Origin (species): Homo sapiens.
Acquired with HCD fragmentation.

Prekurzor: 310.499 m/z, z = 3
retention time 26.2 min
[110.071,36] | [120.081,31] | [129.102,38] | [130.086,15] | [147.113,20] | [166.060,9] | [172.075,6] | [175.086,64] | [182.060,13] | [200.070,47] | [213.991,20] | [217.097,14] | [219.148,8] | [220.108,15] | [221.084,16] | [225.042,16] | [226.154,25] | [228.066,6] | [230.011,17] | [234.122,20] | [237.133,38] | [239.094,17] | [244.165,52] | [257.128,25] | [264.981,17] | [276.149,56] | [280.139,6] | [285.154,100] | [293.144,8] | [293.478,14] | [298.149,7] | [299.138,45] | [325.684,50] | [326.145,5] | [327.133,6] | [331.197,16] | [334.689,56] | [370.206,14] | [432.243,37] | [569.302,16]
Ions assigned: 285.154 y5++ | 334.689 y6++ | 276.149 y5-H2O++ | 244.165 y2 | 325.684 y6-H2O++ | 237.133 VH internal | 129.102 y1-H2O | 432.243 y4 | 110.071 imm(H) | 120.081 imm(F) | 226.154 y2-H2O | 147.113 y1 | 234.122 a2 | 569.302 y5 | 331.197 y3 | 130.086 y1-NH3 | 326.145 HTS internal
Possible identities:
- NFVHTSPK [0.99]
Modified residues: none; Share of listed intensity explained: 60%; Cleavages seen: 6 of 7; Stretches of unproven order: N1-F2